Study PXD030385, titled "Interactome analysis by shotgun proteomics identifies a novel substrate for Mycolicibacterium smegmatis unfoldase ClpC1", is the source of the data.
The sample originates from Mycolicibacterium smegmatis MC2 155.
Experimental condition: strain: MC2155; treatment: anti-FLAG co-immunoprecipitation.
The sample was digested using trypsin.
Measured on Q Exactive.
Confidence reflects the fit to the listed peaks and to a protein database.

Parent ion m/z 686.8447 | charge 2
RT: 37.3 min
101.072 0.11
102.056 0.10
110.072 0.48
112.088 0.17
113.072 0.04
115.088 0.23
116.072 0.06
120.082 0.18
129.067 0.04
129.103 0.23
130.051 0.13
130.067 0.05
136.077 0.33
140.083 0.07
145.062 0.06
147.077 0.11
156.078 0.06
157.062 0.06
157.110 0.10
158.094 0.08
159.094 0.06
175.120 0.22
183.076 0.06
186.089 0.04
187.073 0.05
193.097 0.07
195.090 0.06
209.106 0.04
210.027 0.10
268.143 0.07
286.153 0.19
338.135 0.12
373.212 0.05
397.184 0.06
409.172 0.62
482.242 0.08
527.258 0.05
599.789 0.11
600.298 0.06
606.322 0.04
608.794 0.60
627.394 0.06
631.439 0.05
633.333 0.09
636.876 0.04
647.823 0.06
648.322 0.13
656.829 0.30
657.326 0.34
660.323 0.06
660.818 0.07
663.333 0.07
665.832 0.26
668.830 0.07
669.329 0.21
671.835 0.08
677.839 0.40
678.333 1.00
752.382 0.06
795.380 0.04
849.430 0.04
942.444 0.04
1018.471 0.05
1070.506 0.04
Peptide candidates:
- [Acetyl]-SRQFSSRSGYR (99%)
Elemental formula: C57H89N21O19
Cleavages seen: 5 of 10
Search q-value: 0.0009
Protein's organism: Homo sapiens
Assignments: 101.072 = Imm-Q, 102.056 = a1, 112.088 = Imm-R-NH3, 120.082 = Imm-F, 130.051 = b1, 136.077 = Imm-Y, 157.110 = y1-H2O, 158.094 = y1-NH3, 175.120 = y1, 268.143 = b2-H2O, 286.153 = b2, 397.184 = b3-NH3, 482.242 = y4, 599.789 = b10 2+, 648.322 = b5, 677.839 = precursor-H2O 2+, 678.333 = precursor-NH3 2+, 795.380 = y7-NH3, 942.444 = y8-NH3, 1018.471 = b9-NH3, 1070.506 = y9-NH3